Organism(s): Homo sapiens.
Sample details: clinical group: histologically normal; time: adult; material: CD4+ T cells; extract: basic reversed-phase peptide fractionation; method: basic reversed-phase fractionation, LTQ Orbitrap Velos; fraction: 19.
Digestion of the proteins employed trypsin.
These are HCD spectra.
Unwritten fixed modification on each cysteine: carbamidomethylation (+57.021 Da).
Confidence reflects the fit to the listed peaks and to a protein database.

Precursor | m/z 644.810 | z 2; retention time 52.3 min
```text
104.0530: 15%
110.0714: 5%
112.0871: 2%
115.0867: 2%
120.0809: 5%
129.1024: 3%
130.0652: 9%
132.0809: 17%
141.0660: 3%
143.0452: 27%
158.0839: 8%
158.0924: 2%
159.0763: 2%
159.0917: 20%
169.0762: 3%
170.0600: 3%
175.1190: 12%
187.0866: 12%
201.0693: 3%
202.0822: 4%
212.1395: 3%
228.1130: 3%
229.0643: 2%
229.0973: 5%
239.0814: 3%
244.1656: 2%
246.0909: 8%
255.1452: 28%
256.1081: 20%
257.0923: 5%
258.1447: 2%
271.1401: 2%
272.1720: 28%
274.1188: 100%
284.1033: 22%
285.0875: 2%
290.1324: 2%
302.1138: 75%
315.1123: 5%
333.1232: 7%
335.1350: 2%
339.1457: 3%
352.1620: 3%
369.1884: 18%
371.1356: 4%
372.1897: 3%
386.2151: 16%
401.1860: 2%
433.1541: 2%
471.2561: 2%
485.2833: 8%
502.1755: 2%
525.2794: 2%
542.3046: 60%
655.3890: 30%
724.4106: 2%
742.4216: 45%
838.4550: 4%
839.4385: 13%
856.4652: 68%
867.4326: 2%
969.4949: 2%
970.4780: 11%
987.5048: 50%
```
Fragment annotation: 104.0530 imm(M) | 112.0871 imm(R-NH3) | 158.0924 y1-NH3 | 159.0917 imm(W) | 175.1190 y1 | 202.0822 int(NS) | 246.0909 int(MN) | 255.1452 y2-NH3 | 258.1447 int(SLG) | 271.1401 int(GVN) | 272.1720 y2 | 274.1188 a2 | 284.1033 b2-H2O | 285.0875 b2-NH3 | 302.1138 b2 | 315.1123 int(MNS-H2O) | 333.1232 int(MNS) | 369.1884 y3-NH3 | 372.1897 int(NSLG) | 386.2151 y3 | 433.1541 b3 | 485.2833 y4 | 525.2794 y5-NH3 | 542.3046 y5 | 655.3890 y6 | 724.4106 y7-H2O | 742.4216 y7 | 838.4550 y8-H2O | 839.4385 y8-NH3 | 856.4652 y8 | 969.4949 y9-H2O | 970.4780 y9-NH3 | 987.5048 y9
Match: N[Deamidated]WMNSLGVNPR (confident, 99%)
Mods: deamidation on N1; Formula: C55H85N17O17S; Share of listed intensity explained: 80%; Cleavages seen: 9 of 10; Species: Homo sapiens; Measured neutral mass: 1287.605 Da; Residues whose order the peaks leave open: N1-W2